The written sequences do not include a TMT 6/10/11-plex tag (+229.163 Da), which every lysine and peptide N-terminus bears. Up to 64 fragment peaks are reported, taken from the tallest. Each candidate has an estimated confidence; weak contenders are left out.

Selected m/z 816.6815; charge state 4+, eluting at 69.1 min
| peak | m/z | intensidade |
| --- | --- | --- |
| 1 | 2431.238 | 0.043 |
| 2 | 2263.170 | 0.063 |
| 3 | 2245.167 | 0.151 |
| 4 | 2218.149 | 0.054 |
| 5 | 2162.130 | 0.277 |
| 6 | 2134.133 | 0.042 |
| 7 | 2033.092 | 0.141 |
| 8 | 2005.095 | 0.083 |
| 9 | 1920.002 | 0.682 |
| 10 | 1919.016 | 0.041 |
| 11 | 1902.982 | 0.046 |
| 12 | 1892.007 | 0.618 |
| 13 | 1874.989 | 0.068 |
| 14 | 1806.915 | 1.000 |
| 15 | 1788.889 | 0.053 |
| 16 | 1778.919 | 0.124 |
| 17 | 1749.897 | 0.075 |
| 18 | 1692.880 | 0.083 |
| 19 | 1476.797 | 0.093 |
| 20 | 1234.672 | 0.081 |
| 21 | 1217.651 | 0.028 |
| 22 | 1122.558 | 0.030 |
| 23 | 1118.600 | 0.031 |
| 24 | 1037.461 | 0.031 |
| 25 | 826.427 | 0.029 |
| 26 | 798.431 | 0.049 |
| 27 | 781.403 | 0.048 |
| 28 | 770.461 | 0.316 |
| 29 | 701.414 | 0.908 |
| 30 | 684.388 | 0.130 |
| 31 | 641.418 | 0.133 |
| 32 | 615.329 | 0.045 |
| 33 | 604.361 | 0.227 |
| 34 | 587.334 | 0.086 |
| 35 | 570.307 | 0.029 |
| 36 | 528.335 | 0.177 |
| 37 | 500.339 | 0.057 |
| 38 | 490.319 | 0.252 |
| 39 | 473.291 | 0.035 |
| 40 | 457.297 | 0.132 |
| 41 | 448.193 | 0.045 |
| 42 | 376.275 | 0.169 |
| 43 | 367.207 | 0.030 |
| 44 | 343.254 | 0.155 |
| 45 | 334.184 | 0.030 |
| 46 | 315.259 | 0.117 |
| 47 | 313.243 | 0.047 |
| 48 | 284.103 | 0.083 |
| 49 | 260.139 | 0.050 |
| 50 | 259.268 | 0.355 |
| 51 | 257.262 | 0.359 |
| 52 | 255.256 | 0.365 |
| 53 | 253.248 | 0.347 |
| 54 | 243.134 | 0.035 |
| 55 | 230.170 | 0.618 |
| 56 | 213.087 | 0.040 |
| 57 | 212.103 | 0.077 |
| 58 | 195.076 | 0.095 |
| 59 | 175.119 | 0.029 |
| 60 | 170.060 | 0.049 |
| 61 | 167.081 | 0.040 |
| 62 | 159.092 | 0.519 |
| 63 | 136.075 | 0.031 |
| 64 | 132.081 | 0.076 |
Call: LNALEPD[Dehydrated]NRIESEGGLIETWNPNNK
Certainty: 0.85
Close rivals: none of these (0.15)
Theoretical neutral mass: 3262.6988 Da; Error: -0.6 ppm; Matched intensity: 77%; Bonds covered: 18 of 24; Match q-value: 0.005; Species: Pisum sativum
Peak labels: y(1) +K = 376.28, y(2) +N = 490.32, y(3) +N = 604.36, y(4) +P = 701.41, b(1) +L = 343.25, b(2) +N = 457.30, b(3) +A = 528.34, b(4) +L = 641.42, b(5) +E = 770.46, b(9) = 1234.67, b(11) +IE = 1476.80, b(13) +SE = 1692.88, b(14) +G = 1749.90, b(15) +G = 1806.92, b(16) +L = 1920.00, b(17) +I = 2033.09, b(18) +E = 2162.13, b(19) +T = 2263.17, y(2)-17 = 473.29, y(3)-17 = 587.33, y(4)-17 = 684.39, y(5)-17 = 798.43, b(9)-17 = 1217.65, b(16)-17 = 1902.98, b(19)-18 = 2245.17, b(20)-18 = 2431.24, a(1) = 315.26, a(3) = 500.34, a(15) = 1778.92, a(16) = 1892.01, a(17) = 2005.10, a(18) = 2134.13, int PD[Dehydrated]-28 = 167.08, int PD[Dehydrated] = 195.08, int NP = 212.10, int LE = 243.13, immonium W = 159.09, intact tag = 230.17

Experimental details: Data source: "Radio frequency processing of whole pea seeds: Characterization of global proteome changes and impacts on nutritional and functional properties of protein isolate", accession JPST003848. Sample species: Lathyrus oleraceus subsp. oleraceus. Digested with trypsin. The mass spectrometer used for acquisition was Q Exactive.